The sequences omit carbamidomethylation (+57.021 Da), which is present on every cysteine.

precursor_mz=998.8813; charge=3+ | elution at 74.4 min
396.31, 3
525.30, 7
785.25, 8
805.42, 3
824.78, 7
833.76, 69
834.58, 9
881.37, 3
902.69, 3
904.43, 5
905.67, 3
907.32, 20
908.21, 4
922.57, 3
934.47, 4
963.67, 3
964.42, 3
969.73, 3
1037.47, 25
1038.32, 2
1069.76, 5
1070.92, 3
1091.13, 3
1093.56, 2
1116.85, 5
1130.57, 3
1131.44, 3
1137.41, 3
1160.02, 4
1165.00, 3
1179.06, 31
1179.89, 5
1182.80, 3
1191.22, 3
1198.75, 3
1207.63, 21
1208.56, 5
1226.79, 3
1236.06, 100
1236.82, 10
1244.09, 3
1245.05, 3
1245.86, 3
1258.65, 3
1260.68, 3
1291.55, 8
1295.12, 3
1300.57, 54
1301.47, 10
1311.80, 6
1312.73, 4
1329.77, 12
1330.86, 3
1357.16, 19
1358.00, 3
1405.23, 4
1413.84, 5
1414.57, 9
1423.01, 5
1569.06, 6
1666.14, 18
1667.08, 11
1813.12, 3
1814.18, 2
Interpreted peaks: b4 = 396.31, b5 = 525.30, y14 2+ = 785.25, y15 2+ = 833.76, y8 = 902.69, y16 2+ = 907.32, b10 = 922.57, y17 2+ = 963.67, y18 2+ = 1037.47, b11 = 1069.76, b11 isotope = 1070.92, y10 = 1116.85, y20 2+ = 1130.57, y21 2+ = 1179.06, b12 = 1182.80, y22 2+ = 1207.63, y23 2+ = 1236.06, y24-H2O 2+ = 1291.55, y24 2+ = 1300.57, b13-H2O = 1311.80, b13 = 1329.77, b13 isotope = 1330.86, y25 2+ = 1357.16, y26 2+ = 1413.84, y14 = 1569.06, y15 = 1666.14, y15 isotope = 1667.08, y16 = 1813.12, y16 isotope = 1814.18
Assignment: APNLEGGPSVFIFPPNIKDVLMISLTPK - 0.99
Bond coverage: 14 of 27; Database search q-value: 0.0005

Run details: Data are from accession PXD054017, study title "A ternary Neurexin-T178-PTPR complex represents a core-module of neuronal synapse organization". Species in the dataset: Mus musculus and Rattus norvegicus. Digested with trypsin. The fragment scans are low resolution (about ±0.5 m/z).